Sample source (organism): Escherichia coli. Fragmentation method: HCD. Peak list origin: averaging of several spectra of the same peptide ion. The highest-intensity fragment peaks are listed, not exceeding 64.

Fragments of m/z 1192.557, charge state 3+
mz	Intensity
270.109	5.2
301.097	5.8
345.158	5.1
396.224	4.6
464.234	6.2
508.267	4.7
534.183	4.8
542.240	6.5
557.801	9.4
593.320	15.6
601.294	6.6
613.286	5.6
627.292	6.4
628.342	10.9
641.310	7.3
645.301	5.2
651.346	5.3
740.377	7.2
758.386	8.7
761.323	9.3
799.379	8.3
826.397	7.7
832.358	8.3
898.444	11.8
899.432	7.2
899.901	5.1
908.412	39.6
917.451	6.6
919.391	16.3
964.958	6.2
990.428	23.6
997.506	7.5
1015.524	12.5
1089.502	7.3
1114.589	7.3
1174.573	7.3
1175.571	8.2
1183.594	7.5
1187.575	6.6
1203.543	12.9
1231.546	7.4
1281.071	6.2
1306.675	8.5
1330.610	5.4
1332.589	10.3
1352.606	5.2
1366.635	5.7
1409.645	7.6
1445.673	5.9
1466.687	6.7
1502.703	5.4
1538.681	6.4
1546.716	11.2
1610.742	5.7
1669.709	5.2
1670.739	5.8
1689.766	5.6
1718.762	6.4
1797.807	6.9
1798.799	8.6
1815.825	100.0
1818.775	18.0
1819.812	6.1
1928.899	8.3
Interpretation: VVGTGC[Carbamidomethyl]ALSAVVAAC[Carbamidomethyl]C[Carbamidomethyl]ALPGDTLENVASAC[Carbamidomethyl]HWMK (firm, 99%)
PTMs: carbamidomethylation on C6, carbamidomethylation on C15, carbamidomethylation on C16 and carbamidomethylation on C30
Theoretical neutral mass: 3574.6499 Da
Protein match: Hydroxyethylthiazole kinase (thiM, P76423)
Location: 196-229
Taxon: Escherichia coli
Marked peaks: 270.109 = PGD internal; 345.158 = C[Carbamidomethyl]AL internal; 396.224 = b5-H2O; 464.234 = y3; 601.294 = y4; 613.286 = PGDTLE internal; 627.292 = b7-H2O; 645.301 = b7; 740.377 = b8-H2O; 758.386 = b8; 761.323 = y5; 832.358 = y6; 898.444 = b10-H2O; 899.432 = b10-H2O 13C; 899.901 = y16-NH3(2+); 908.412 = y16(2+); 919.391 = y7; 964.958 = y17(2+); 990.428 = y8; 997.506 = b11-H2O; 1015.524 = b11; 1089.502 = y9; 1114.589 = b12; 1203.543 = y10; 1231.546 = y22(2+); 1281.071 = y23(2+); 1330.610 = y24(2+); 1332.589 = y11; 1409.645 = y26(2+); 1445.673 = y12; 1546.716 = y13; 1718.762 = y15; 1797.807 = y16-H2O; 1798.799 = y16-NH3; 1815.825 = y16; 1928.899 = y17